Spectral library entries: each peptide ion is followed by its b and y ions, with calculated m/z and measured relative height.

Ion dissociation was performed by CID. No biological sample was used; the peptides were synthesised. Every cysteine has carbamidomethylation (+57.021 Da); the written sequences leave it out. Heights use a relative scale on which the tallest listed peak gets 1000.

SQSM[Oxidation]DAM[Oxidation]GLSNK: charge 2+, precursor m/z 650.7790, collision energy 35
216.098=214 "b2";261.156=95 "y2";303.130=43 "b3";333.168=3 "y6(2+)";348.188=611 "y3";426.200=4 "y8(2+)";450.165=40 "b4";461.272=65 "y4";499.718=16 "y9(2+)";518.293=368 "y5"
565.192=99 "b5";607.263=39 "y11(2+)";636.229=45 "b6";665.329=200 "y6";736.366=210 "y7";783.265=118 "b7";840.286=28 "b8";851.393=288 "y8";953.370=368 "b9";998.428=218 "y9"
1040.402=77 "b10";1085.460=1000 "y10";1154.445=54 "b11"

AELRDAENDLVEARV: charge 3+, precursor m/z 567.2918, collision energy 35
173.116=4 "y3(2+)";201.087=28 "b2";274.187=25 "y2";287.171=84 "y5(2+)";293.153=1 "b5(2+)";314.171=11 "b3";343.713=62 "y6(2+)";345.224=303 "y3";393.193=25 "b7(2+)";401.227=10 "y7(2+)"
450.215=63 "b8(2+)";458.248=32 "y8(2+)";470.272=22 "b4";474.267=1000 "y4";507.728=533 "b9(2+)";558.288=176 "y10(2+)";573.336=449 "y5";585.299=24 "b5";613.804=661 "b11(2+)";615.802=5 "y11(2+)"
656.336=26 "b6";678.326=158 "b12(2+)";686.420=83 "y6";693.852=12 "y12(2+)";713.844=68 "b13(2+)";750.394=58 "y13(2+)";785.379=85 "b7";791.895=155 "b14(2+)";801.446=37 "y7";899.422=29 "b8"
915.489=9 "y8";1014.449=140 "b9";1044.532=1 "y9";1115.569=1 "y10";1127.533=90 "b10";1226.601=4 "b11"

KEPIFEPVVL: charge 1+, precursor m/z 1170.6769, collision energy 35
330.239=1 "y3";355.198=2 "b3";427.292=69 "y4";468.282=34 "b4";556.334=15 "y5";615.350=80 "b5";703.403=23 "y6";744.393=643 "b6";816.487=1 "y7";841.445=17 "b7"
913.539=302 "y8";940.514=241 "b8";1039.582=1000 "b9";1042.582=50 "y9"

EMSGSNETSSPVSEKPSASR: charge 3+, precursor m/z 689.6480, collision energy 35
210.614=1 "y4(2+)";259.140=35 "y5(2+)";261.090=19 "b2";262.151=16 "y2";323.188=36 "y6(2+)";333.188=10 "y3";348.122=14 "b3";405.144=12 "b4";420.220=29 "y4";431.225=137 "y8(2+)"
480.759=23 "y9(2+)";492.176=34 "b5";517.273=178 "y5";529.285=322 "y10(2+)";572.801=180 "y11(2+)";606.219=23 "b6";616.318=558 "y12(2+)";645.368=59 "y6";666.841=1000 "y13(2+)";731.363=418 "y14(2+)"
735.261=31 "b7";774.410=20 "y7";775.836=23 "b15(2+)";788.384=477 "y15(2+)";824.362=19 "b16(2+)";831.900=209 "y16(2+)";836.309=42 "b8";860.411=280 "y17(2+)";861.442=124 "y8";867.878=39 "b17(2+)"
903.397=34 "b18(2+)";903.927=893 "y18(2+)";923.341=25 "b9";946.913=46 "b19(2+)";960.511=46 "y9";1010.373=13 "b10";1057.564=4 "y10";1107.426=15 "b11";1144.596=8 "y11";1206.494=8 "b12"
1231.628=21 "y12";1293.526=2 "b13"

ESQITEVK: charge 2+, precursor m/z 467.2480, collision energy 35
147.113=28 "y1";217.082=8 "b2";246.181=74 "y2";295.181=3 "y5(2+)";345.140=9 "b3";359.211=24 "y6(2+)";375.224=146 "y3";458.225=1000 "b4";476.271=425 "y4";559.272=11 "b5"
589.356=84 "y5";688.315=12 "b6";717.414=27 "y6";787.383=17 "b7";804.446=8 "y7"

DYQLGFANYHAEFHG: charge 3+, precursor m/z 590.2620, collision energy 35
213.098=5 "y2";245.108=2 "y4(2+)";279.098=72 "b2";349.156=13 "y6(2+)";360.167=14 "y3";407.156=189 "b3";430.688=20 "y7(2+)";487.709=146 "y8(2+)";489.209=30 "y4";520.240=291 "b4"
523.228=303 "y9(2+)";560.246=64 "y5";577.262=45 "b5";596.762=17 "y10(2+)";605.270=5 "b10(2+)";625.273=822 "y11(2+)";640.788=8 "b11(2+)";681.815=1000 "y12(2+)";697.305=16 "y6";705.310=17 "b12(2+)"
724.330=68 "b6";745.844=529 "y13(2+)";795.367=27 "b7";827.376=4 "y14(2+)";847.373=2 "b14(2+)";860.369=12 "y7";909.410=19 "b8";974.411=15 "y8";1045.449=3 "y9";1209.532=1 "b10"
1249.538=1 "y11"

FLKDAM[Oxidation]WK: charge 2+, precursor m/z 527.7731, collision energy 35
252.644=10 "b4(2+)";261.160=143 "b2";276.136=4 "y4(2+)";288.163=18 "b5(2+)";333.192=81 "y2";361.681=6 "b6(2+)";389.255=182 "b3";397.697=822 "y6(2+)";454.239=237 "y7(2+)";454.720=83 "b7(2+)"
480.228=48 "y3";504.282=247 "b4";551.265=272 "y4";575.319=36 "b5";666.292=714 "y5";722.354=80 "b6";794.387=1000 "y6";907.471=65 "y7";908.433=112 "b7"

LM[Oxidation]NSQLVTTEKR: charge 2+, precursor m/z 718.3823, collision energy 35
261.127=72 "b2";303.214=351 "y2";367.214=4 "y6(2+)";375.170=72 "b3";432.257=123 "y3";462.202=48 "b4";531.301=49 "y9(2+)";533.304=251 "y4";588.323=319 "y10(2+)";590.260=185 "b5"
631.326=43 "b11(2+)";634.352=1000 "y5";661.840=290 "y11(2+)";703.344=229 "b6";733.420=687 "y6";802.413=114 "b7";846.504=536 "y7";903.460=38 "b8";974.563=315 "y8";1004.508=28 "b9"
1061.595=214 "y9";1133.551=146 "b10";1175.638=555 "y10";1261.646=66 "b11";1322.673=5 "y11"

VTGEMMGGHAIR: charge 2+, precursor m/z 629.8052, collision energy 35
201.123=58 "b2";258.145=13 "b3";288.203=153 "y2";305.675=21 "y6(2+)";359.240=208 "y3";371.195=56 "y7(2+)";387.187=101 "b4";436.715=176 "y8(2+)";486.207=10 "b10(2+)";496.299=171 "y4"
501.236=81 "y9(2+)";518.228=103 "b5";529.747=731 "y10(2+)";542.749=16 "b11(2+)";553.320=235 "y5";580.271=551 "y11(2+)";610.342=1000 "y6";649.268=76 "b6";706.290=28 "b7";741.382=825 "y7"
763.311=39 "b8";872.423=643 "y8";900.370=136 "b9";971.407=112 "b10";1001.466=51 "y9";1058.487=341 "y10";1084.491=187 "b11";1159.535=28 "y11"

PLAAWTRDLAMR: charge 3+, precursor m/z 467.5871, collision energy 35
175.119=4 "y1";189.102=1 "y3(2+)";211.144=71 "b2";282.181=23 "b3";303.157=3 "y5(2+)";306.159=2 "y2";353.218=13 "b4";377.197=6 "y3";381.208=5 "y6(2+)";398.727=11 "b7(2+)"
431.732=19 "y7(2+)";456.240=82 "b8(2+)";490.281=14 "y4";512.782=3 "b9(2+)";524.771=68 "y8(2+)";539.298=4 "b5";548.301=5 "b10(2+)";560.290=121 "y9(2+)";595.809=1000 "y10(2+)";605.308=8 "y5"
613.821=3 "b11(2+)";640.345=1 "b6";652.351=284 "y11(2+)";761.409=1 "y6";862.456=1 "y7";911.473=1 "b8";1024.557=1 "b9";1095.595=1 "b10"

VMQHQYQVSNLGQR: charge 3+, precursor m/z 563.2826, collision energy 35
175.119=21 "y1";180.603=1 "y3(2+)";231.116=40 "b2";237.145=7 "y4(2+)";294.167=21 "y5(2+)";303.178=47 "y2";312.650=5 "b5(2+)";337.683=88 "y6(2+)";359.175=23 "b3";360.199=672 "y3"
387.217=77 "y7(2+)";394.181=49 "b6(2+)";451.246=50 "y8(2+)";458.211=815 "b7(2+)";473.283=257 "y4";496.234=26 "b4";507.745=880 "b8(2+)";532.778=41 "y9(2+)";587.326=373 "y5";596.807=12 "y10(2+)"
608.282=289 "b10(2+)";624.292=43 "b5";664.824=1000 "b11(2+)";665.337=1000 "y11(2+)";674.358=750 "y6";693.335=82 "b12(2+)";729.366=267 "y12(2+)";757.364=91 "b13(2+)";773.426=368 "y7";787.356=107 "b6"
794.886=36 "y13(2+)";901.485=27 "y8";915.414=191 "b7";1014.483=87 "b8";1064.548=3 "y9";1101.515=15 "b9";1192.607=1 "y10";1215.557=6 "b10";1328.642=1 "b11"

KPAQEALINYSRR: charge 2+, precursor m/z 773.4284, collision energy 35
226.155=24 "b2";297.192=87 "b3";313.169=15 "b6(2+)";331.220=13 "y2";404.725=12 "y6(2+)";418.252=29 "y3";425.251=49 "b4";426.253=93 "b8(2+)";461.267=12 "y7(2+)";483.274=17 "b9(2+)"
496.785=52 "y8(2+)";554.293=146 "b5";561.307=31 "y9(2+)";581.315=59 "y4";608.322=52 "b11(2+)";625.330=326 "b6";625.336=326 "y10(2+)";660.855=958 "y11(2+)";686.373=283 "b12(2+)";695.358=461 "y5"
709.381=1000 "y12(2+)";738.414=168 "b7";808.442=65 "y6";851.499=139 "b8";921.526=55 "y7";965.541=107 "b9";992.564=291 "y8";1121.606=35 "y9";1128.605=72 "b10";1215.637=80 "b11"
1249.665=71 "y10";1320.702=30 "y11";1371.738=705 "b12";1417.755=11 "y12"

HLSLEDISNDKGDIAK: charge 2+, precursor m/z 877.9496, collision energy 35
251.150=156 "b2";331.234=120 "y3";338.182=47 "b3";446.261=52 "y4";448.230=24 "b8(2+)";451.266=42 "b4";474.243=18 "y9(2+)";503.282=183 "y5";505.251=19 "b9(2+)";580.309=228 "b5"
626.812=31 "b11(2+)";631.377=645 "y6";652.820=48 "y12(2+)";655.323=22 "b12(2+)";695.336=602 "b6";709.362=23 "y13(2+)";712.836=151 "b13(2+)";746.404=168 "y7";752.878=550 "y14(2+)";769.378=177 "b14(2+)"
804.897=798 "b15(2+)";808.420=523 "b7";809.420=660 "y15(2+)";860.447=1000 "y8";895.452=114 "b8";947.479=539 "y9";1009.495=95 "b9";1060.563=593 "y10";1124.522=582 "b10";1175.590=390 "y11"
1252.617=128 "b11";1304.633=244 "y12";1309.638=37 "b12";1417.717=202 "y13";1424.665=261 "b13";1504.749=907 "y14";1537.749=92 "b14";1608.786=38 "b15";1617.833=39 "y15"